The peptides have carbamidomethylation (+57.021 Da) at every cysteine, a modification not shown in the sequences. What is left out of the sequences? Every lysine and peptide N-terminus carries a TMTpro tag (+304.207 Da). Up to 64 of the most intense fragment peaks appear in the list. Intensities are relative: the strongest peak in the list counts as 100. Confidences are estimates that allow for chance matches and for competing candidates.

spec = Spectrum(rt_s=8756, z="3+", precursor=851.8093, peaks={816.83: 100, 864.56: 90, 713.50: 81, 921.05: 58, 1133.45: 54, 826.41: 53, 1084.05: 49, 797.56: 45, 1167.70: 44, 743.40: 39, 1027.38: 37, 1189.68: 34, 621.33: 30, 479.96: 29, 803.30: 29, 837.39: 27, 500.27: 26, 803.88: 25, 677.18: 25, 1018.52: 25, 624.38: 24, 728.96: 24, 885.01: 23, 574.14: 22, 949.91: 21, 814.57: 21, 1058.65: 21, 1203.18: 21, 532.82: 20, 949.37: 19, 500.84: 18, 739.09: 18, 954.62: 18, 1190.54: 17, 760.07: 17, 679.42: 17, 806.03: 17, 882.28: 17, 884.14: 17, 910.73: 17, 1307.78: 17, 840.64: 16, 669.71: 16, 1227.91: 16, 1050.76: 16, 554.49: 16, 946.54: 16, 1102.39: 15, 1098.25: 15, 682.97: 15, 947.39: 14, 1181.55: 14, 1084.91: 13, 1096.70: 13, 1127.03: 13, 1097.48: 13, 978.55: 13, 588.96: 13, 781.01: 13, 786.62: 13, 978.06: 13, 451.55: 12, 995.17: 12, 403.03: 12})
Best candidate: FISSPFLACEDGVLGGVIVLR
Reliability: 90%
Modifications: only the fixed ones | Theoretical neutral mass: 2552.3997 Da | Error: +2.5 ppm | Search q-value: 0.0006 | Protein: Threonine aspartase 1 (Tasp1, Q8R1G1) | Stretches of unproven order: F1-I2, S3-L7, C9-E10, D11-V13, L20-R21
What each peak is:
500.27  y4
624.38  a3
713.50  y7
728.96  b10++
806.03  b12-H2O++
826.41  y8
864.56  b13++
921.05  b14++
949.37  b15++
978.06  b16++
995.17  y19++
1027.38  b17++
1084.05  b18++
1096.70  b7
1133.45  b19++
1167.70  b8

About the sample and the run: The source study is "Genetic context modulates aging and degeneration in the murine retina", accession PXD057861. The sample under study is from Mus musculus. Sample conditions: material: retina; mixed conditions: nine mouse strains at 4, 12 and 18 months, both sexes, plus pooled carrier channel. Digestion of the proteins employed trypsin. Measured on Orbitrap Eclipse (CID). Fragment m/z values are accurate only to about 0.5.